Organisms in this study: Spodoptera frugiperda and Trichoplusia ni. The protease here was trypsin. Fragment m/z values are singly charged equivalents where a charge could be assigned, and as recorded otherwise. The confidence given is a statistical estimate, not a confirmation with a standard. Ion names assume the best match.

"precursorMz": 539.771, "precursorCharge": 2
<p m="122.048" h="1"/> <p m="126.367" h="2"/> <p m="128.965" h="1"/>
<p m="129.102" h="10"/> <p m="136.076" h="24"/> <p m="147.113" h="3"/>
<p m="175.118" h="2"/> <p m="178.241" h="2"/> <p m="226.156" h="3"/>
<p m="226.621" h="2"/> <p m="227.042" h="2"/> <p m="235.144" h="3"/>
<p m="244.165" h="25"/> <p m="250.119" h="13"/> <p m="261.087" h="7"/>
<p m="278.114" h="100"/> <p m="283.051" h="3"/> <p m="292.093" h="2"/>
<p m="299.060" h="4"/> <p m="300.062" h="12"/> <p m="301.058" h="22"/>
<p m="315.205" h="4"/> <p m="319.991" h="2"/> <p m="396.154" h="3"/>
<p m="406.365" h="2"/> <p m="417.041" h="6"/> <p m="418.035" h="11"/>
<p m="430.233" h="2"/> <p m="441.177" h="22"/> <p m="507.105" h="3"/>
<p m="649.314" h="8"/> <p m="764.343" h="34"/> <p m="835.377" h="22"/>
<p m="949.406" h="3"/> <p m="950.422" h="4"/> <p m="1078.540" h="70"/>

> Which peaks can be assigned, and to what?
mz,ion
147.113,y1+ +K
244.165,y2+ +P
315.205,y3+ +A
430.233,y4+ +D
649.314,b5+
764.343,b6+ +D
835.377,b7+ +A
129.102,y1-H2O+
226.156,y2-H2O+
1078.540,parent+

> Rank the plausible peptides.
RFVMDDAPK
How sure: 0.98

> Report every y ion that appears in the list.
y1, y2, y3 and y4.

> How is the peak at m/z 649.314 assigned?
mz=649.314; ion=b5+; description=the first 5 residues (RFVMD), charge 1+

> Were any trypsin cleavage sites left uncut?
1 found, after R1.